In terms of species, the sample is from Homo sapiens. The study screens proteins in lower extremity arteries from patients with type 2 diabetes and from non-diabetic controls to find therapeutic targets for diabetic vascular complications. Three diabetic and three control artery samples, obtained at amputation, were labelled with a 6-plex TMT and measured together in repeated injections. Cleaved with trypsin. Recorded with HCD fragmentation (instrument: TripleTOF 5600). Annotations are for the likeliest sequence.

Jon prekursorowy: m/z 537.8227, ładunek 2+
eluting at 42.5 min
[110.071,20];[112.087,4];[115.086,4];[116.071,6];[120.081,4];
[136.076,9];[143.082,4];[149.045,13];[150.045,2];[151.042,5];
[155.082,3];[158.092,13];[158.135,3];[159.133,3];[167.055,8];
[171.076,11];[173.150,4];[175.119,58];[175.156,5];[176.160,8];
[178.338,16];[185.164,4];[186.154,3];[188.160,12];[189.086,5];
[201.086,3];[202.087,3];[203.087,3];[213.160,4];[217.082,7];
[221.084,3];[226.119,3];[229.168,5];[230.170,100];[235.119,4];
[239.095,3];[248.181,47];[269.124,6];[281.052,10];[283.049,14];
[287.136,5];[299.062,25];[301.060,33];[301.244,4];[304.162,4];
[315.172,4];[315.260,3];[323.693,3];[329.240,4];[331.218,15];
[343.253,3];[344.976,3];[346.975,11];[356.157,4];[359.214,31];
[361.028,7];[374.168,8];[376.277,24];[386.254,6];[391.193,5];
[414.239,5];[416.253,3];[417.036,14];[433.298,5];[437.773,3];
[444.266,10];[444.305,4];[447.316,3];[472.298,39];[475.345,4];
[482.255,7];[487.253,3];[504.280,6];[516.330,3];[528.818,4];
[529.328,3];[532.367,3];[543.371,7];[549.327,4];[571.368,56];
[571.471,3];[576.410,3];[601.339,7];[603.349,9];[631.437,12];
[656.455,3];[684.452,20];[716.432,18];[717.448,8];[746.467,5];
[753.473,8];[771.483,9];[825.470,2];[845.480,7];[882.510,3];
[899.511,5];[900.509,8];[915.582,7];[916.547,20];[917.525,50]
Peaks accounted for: 112.087: Imm-R-NH3; 158.092: y1-NH3; 175.119: y1; 230.170: cleaved tag; 287.136: y2-NH3; 304.162: y2; 331.218: a1; 359.214: b1; 374.168: y3-NH3; 391.193: y3; 444.305: a2; 472.298: b2; 487.253: y4-NH3; 504.280: y4; 528.818: p-H2O 2+; 543.371: a3; 571.368: b3; 603.349: y5; 656.455: a4; 684.452: b4; 716.432: y6; 753.473: b5-H2O; 771.483: b5; 882.510: b6-H2O
Call: [TMT6plex]-EIVISER, probability 0.99
Mods: a TMT 6/10/11-plex tag on the N-terminus; Formula: C44[13C]4H84N11[15N]O15; Monoisotopic mass: 1073.6284 Da; Mass error: +2.3 ppm; Share of listed intensity explained: 42%; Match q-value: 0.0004; Observed mass: 1073.631 Da; Order not fixed by the main ion series: none